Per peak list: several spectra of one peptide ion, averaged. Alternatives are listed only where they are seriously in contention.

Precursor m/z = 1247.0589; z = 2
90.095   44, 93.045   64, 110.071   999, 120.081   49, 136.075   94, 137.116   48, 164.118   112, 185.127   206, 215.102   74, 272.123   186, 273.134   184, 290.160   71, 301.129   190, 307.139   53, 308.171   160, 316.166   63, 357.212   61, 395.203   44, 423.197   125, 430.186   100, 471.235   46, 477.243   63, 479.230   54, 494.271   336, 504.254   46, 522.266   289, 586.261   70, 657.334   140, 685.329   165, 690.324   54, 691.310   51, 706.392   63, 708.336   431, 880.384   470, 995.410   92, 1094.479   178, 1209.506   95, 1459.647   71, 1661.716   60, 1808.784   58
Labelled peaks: 185.127: y1 | 316.166: y2 | 479.230: y3 | 708.336: y5 | 880.384: y7 | 995.410: y8 | 1094.479: y9 | 1209.506: y10 | 1459.647: y12 | 1661.716: y14 | 1808.784: y15 | 215.102: b2 | 272.123: b3 | 522.266: b5 | 685.329: b6 | 690.324: y5-H2O | 691.310: y5-NH3 | 504.254: b5-H2O | 494.271: a5 | 657.334: a6 | 273.134: int HY-CO | 301.129: int HY | 308.171: int GLH | 423.197: int DGLH | 471.235: int GLHY | 110.071: immonium H | 120.081: immonium F | 136.075: immonium Y
Best candidate: VDGLHYFSDNK[Label:13C(6)15N(2)]DVDGDQTYMR[Label:13C(6)15N(4)]
Reliability: confident
Runners-up: none close
Chemical formula: C94[13C]12H155N23[15N]6O38S; Protein's organism: Escherichia coli; Order not fixed by the main ion series: V1-D2, L4-H5, S8-D9, N10-K11, G15-D16, Q17-T18

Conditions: Sample species: Escherichia coli. The peptide ions were fragmented by HCD.